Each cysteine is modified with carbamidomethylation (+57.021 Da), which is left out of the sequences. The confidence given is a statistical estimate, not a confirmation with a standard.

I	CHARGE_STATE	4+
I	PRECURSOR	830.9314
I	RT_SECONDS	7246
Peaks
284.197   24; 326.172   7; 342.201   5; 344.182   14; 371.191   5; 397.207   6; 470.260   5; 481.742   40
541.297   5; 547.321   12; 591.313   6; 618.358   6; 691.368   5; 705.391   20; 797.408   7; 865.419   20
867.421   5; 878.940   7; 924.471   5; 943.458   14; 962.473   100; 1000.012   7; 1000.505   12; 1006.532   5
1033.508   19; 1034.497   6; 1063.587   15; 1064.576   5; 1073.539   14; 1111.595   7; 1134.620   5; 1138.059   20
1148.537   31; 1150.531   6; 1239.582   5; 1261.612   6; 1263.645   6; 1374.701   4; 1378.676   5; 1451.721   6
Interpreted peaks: 284.197 = b3, 326.172 = PLD internal, 342.201 = LLD internal, 371.191 = ADAL internal, 397.207 = PLDA internal, 470.260 = b5, 481.742 = y9++, 541.297 = b6, 547.321 = y5, 618.358 = y6, 705.391 = y7, 865.419 = y8, 924.471 = b17++, 962.473 = y9, 1033.508 = y10, 1111.595 = b10, 1148.537 = y11, 1261.612 = y12, 1374.701 = y13, 1378.676 = b26-H2O++, 1451.721 = b13
Proposed sequence: LVAADALDWRPDQPLDAVLLDAPCSATGTIR - 99%
PTMs: only the fixed ones | Theoretical neutral mass: 3319.6871 Da | Precursor error: +2.8 ppm | Explained intensity: 67% | Bonds covered: 15 of 30 | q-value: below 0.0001 | Precursor neutral mass: 3319.696 Da | Order not fixed by the main ion series: L1-A3, A4-D5, L7-R10, P11-Q13, P14-A17, T27-R31

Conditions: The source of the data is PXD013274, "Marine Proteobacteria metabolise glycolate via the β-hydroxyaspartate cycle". The sample originates from Paracoccus denitrificans PD1222. Sample details: strain: PD1222; material: cells; time: mid-exponential phase; extract: SDS lysate, tryptic peptides (SP3). The digesting enzyme was trypsin. Spectra were acquired on Q Exactive.